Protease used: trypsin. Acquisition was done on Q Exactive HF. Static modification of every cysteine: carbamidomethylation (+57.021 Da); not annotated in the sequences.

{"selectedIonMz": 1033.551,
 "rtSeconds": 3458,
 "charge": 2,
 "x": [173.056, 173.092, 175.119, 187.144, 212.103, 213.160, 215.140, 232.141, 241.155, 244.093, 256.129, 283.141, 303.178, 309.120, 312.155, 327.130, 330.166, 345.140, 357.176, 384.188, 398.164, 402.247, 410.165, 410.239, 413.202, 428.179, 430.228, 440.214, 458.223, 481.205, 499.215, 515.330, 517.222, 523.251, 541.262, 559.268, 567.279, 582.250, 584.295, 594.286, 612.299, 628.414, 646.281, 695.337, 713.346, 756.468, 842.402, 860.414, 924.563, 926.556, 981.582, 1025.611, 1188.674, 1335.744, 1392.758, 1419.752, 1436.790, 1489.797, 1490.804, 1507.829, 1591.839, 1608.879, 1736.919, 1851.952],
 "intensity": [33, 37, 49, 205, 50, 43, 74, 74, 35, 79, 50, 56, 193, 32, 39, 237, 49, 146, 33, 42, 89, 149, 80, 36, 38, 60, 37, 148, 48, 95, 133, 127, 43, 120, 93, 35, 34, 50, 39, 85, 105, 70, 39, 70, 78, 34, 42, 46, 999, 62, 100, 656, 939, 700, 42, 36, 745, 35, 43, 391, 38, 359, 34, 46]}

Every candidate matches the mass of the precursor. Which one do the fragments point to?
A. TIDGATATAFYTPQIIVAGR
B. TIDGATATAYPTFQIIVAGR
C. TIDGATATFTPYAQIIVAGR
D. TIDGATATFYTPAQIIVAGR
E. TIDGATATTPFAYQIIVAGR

D, namely TIDGATATFYTPAQIIVAGR. Matching b and y ions: 17 for A, 17 for B, 18 for C, 20 for D and 17 for E.

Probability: 0.99
Explained peaks:
924.563	y9
1188.674	y11
1436.790	y13
1335.744	y12
1025.611	y10
1507.829	y14
1608.879	y15
187.144	a2
303.178	y3
402.247	y4
440.214	b5-H2O
345.140	int DGAT
515.330	y5
612.299	b7-H2O
541.262	b6-H2O
244.093	int DGA
713.346	b8-H2O
215.140	b2
232.141	y2
628.414	y6
330.166	b3
175.119	y1
458.223	b5
860.414	b9-H2O
1851.952	y18
213.160	int IV
1490.804	y14-NH3
312.155	b3-H2O
1591.839	y15-NH3
430.228	a5
173.092	int AT
410.239	int PAQI
1419.752	y13-NH3
559.268	b6
1736.919	y17
756.468	y7
173.056	int DG
357.176	int IDGA